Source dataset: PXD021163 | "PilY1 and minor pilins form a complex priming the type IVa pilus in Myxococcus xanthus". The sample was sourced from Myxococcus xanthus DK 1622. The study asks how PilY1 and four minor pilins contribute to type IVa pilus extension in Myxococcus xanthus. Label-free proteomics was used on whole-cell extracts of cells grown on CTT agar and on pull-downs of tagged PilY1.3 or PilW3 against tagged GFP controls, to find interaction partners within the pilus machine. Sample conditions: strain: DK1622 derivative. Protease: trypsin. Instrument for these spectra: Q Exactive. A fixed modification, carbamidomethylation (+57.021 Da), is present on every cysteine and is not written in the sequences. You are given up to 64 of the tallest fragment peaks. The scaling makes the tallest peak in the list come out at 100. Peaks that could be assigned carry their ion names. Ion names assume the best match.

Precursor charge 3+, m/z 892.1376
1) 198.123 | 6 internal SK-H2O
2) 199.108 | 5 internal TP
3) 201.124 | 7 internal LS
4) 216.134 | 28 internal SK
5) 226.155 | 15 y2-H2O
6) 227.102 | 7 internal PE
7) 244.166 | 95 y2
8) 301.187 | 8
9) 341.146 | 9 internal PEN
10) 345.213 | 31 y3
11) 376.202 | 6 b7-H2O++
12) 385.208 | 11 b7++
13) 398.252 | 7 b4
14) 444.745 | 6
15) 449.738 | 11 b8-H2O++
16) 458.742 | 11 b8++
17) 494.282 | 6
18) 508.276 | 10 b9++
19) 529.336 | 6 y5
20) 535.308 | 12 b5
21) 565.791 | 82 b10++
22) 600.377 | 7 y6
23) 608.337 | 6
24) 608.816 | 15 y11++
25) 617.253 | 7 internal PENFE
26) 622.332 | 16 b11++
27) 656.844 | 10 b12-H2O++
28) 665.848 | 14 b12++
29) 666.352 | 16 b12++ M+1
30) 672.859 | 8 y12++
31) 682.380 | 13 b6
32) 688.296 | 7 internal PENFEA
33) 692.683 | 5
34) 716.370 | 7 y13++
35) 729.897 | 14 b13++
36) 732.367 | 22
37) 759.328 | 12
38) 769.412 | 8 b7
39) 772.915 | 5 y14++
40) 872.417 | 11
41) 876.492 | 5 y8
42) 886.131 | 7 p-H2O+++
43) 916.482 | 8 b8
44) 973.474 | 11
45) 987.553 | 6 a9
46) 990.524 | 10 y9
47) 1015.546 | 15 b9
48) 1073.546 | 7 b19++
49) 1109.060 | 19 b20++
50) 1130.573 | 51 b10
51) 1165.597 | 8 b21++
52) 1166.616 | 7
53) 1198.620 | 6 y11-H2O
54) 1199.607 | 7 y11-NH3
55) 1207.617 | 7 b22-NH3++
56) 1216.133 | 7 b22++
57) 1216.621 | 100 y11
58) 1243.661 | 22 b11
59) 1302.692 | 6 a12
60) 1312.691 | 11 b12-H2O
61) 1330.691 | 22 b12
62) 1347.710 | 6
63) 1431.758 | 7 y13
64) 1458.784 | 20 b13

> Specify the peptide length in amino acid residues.
24 residues.

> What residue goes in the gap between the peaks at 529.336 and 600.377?
The residue mass of alanine (A) is 71.037, which matches the gap of 71.041.

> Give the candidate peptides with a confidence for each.
RAGLHFSFVDLSKPENFEAAITPK, 0.99

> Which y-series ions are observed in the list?
y2, y3, y5, y6, y8, y9, y11, y12, y13 and y14.

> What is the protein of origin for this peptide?
Cys/Met metabolism PLP-dependent enzyme (MXAN_2035, Q1DAQ9), residues 111 to 134.

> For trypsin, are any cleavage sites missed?
The peptide has 1, after R1.